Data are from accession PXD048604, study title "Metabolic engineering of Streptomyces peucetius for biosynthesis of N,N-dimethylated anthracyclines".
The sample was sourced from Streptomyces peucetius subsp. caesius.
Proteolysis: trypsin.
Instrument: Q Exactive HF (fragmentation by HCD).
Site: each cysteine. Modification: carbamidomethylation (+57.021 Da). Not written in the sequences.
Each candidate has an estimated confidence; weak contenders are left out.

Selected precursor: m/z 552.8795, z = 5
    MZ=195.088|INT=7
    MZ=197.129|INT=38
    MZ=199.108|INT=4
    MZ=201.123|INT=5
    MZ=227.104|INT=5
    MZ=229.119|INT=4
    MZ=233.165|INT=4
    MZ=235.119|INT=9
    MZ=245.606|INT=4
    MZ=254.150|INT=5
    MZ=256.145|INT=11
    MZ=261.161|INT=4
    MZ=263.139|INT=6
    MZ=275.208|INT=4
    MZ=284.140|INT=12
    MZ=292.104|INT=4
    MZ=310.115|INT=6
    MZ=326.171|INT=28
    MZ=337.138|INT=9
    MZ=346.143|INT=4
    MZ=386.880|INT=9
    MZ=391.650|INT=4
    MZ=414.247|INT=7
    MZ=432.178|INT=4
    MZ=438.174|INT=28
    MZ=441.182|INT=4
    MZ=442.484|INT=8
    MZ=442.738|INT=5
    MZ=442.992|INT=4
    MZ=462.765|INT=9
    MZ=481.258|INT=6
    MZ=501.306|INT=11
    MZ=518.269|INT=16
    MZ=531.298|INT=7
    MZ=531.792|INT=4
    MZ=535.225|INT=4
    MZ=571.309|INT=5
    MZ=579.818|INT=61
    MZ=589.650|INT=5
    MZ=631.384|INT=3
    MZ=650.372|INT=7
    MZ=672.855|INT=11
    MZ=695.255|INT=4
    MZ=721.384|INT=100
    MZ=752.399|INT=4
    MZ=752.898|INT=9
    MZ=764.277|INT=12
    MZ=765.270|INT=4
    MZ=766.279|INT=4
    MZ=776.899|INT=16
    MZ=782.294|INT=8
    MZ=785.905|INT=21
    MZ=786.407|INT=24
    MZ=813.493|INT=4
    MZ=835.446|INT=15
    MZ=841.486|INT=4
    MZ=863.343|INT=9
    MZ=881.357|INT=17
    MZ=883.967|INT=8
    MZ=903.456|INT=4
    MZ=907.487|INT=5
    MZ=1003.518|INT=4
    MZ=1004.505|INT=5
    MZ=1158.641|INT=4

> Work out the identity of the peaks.
y(4) (414.247) | y(8)^2 (462.765) | y(9)^2 (531.298) | y(10) (1158.641) | y(10)^2 (579.818) | y(10)^3 (386.880) | y(11)^2 (672.855) | y(12)^2 (721.384) | y(12)^3 (481.258) | y(13)^2 (785.905) | y(14)^2 (835.446) | y(15)^2 (883.967) | y(15)^3 (589.650) | b(2) (195.088) | b(3) (310.115) | b(4) (438.174) | b(5) (535.225) | b(6) (695.255) | b(7) (782.294) | b(7)^2 (391.650) | b(8) (881.357) | b(8)^2 (441.182) | y(6)-NH3 (650.372) | y(8)-NH3 (907.487) | y(10)-NH3^2 (571.309) | y(13)-H2O^2 (776.899) | b(3)-H2O (292.104) | b(7)-H2O (764.277) | b(7)-NH3 (765.270) | b(8)-H2O (863.343) | b(8)-H2O^2 (432.178) | internal PV (197.129) | internal EP-CO (199.108) | internal VE-CO (201.123) | internal EP (227.104) | internal VE (229.119) | internal PH (235.119) | internal PW-CO (256.145) | internal PW (284.140) | internal PVE (326.171) | y(13)^2+i (786.407)

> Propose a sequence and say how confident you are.
1) GHDQPCSVLPVEPWPHAWPRPAAR, almost certain

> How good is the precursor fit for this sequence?
The expected m/z is 552.8773, making the error +3.9 ppm.

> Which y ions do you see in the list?
y4, y8, y9, y10, y11, y12, y13, y14 and y15.